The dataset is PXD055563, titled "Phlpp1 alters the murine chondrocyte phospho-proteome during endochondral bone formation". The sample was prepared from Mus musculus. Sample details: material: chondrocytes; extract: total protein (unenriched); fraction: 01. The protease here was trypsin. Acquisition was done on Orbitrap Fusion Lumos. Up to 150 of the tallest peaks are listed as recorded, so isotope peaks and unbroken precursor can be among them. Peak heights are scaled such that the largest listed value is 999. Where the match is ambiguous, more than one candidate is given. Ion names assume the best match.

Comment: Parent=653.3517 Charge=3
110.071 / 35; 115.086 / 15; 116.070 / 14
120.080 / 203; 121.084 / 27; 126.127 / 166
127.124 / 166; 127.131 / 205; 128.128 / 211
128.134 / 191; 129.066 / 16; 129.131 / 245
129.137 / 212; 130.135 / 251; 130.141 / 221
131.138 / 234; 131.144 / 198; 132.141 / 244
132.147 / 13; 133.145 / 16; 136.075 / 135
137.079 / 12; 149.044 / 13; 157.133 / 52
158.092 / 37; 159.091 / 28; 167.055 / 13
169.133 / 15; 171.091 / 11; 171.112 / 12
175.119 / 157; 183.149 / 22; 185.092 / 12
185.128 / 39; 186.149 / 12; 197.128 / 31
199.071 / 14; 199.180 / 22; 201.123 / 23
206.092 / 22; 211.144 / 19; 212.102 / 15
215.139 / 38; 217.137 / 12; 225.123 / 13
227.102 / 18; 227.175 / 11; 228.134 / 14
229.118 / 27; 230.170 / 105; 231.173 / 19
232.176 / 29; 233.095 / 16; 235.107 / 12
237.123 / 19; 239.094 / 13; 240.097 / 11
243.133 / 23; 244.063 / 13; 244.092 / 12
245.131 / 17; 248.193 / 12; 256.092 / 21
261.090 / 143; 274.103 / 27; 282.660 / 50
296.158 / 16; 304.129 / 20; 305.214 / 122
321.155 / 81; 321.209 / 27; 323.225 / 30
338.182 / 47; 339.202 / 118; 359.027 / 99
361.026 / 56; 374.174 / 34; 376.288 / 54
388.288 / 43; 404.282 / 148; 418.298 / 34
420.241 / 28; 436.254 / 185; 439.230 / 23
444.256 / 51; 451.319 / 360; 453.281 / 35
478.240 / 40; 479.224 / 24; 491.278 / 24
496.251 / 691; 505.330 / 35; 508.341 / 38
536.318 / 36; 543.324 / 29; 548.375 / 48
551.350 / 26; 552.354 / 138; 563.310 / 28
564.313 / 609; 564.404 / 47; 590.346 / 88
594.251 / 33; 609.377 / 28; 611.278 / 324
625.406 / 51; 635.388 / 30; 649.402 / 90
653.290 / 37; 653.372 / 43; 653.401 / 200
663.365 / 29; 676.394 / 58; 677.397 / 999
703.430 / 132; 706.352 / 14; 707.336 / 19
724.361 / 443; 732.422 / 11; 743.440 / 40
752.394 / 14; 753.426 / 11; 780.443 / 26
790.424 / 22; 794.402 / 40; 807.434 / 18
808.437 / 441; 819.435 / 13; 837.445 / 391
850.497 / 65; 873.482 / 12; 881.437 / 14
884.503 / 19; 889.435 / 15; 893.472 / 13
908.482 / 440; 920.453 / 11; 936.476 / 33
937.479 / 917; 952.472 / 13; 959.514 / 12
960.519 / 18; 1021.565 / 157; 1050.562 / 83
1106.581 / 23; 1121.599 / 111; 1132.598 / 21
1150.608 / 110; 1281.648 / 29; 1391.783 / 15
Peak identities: 175.119 [y1 +R] | 338.182 [y2 +Y] | 439.230 [y3 +T] | 496.251 [y4 +G] | 611.278 [y5 +N(+0.98)] | 724.361 [y6 +L] | 837.445 [y7 +I] | 908.482 [y8 +A] | 1021.565 [y9 +L] | 1150.608 [y10 +E] | 1281.648 [y11 +M] | 436.254 [b1 +(+304.21)-M] | 564.313 [b2 +Q] | 677.397 [b3 +L] | 808.437 [b4 +M] | 937.479 [b5 +E] | 1050.562 [b6 +L] | 1121.599 [b7 +A] | 158.092 [y1-NH3] | 321.155 [y2-NH3] | 478.240 [y4-H2O] | 479.224 [y4-NH3] | 594.251 [y5-NH3] | 706.352 [y6-H2O] | 707.336 [y6-NH3] | 819.435 [y7-H2O] | 1132.598 [y10-H2O] | 790.424 [b4-H2O] | 920.453 [b5-NH3] | 536.318 [a2] | 649.402 [a3] | 780.443 [a4] | 157.133 [int(LA-CO)] | 185.128 [int(LA)] | 199.180 [int(IL-CO)] | 201.123 [int(LN(+0.98)-CO)] | 215.139 [int(EL-CO)] | 217.137 [int(LM-CO)] | 225.123 [int(EL-H2O)] | 227.175 [int(IL)] | 229.118 [int(LN(+0.98))] | 233.095 [int(ME-CO)] | 243.133 [int(EL)] | 245.131 [int(LM)] | 256.092 [int(N(+0.98)GT-H2O)] | 261.090 [int(ME)] | 274.103 [int(N(+0.98)GT)] | 374.174 [int(LME)] | 136.075 [imm Y] | 305.214 [tag ion] | 126.127 [tag reporter] | 127.124 [tag reporter] | 127.131 [tag reporter] | 128.128 [tag reporter] | 128.134 [tag reporter] | 129.131 [tag reporter] | 129.137 [tag reporter] | 130.135 [tag reporter] | 130.141 [tag reporter] | 131.138 [tag reporter] | 131.144 [tag reporter] | 132.141 [tag reporter] | 132.147 [tag reporter] | 133.145 [tag reporter] | 137.079 [imm Y 13C]
ID: (+304.21)-MQLMELAILN(+0.98)GTYR (almost certain)
Modified residues: a TMTpro tag on the N-terminus and deamidation on N10
Chemical formula: C80[13C]7H145N19[15N]2O25S2
Precursor mass error: -0.2 ppm
Share of listed intensity explained: 74%
Source protein: KH domain-containing RNA-binding protein QKI (Qki, Q9QYS9)
Protein positions: 192-205
Precursor neutral mass: 1957.033 Da
Residues the ladder does not order: none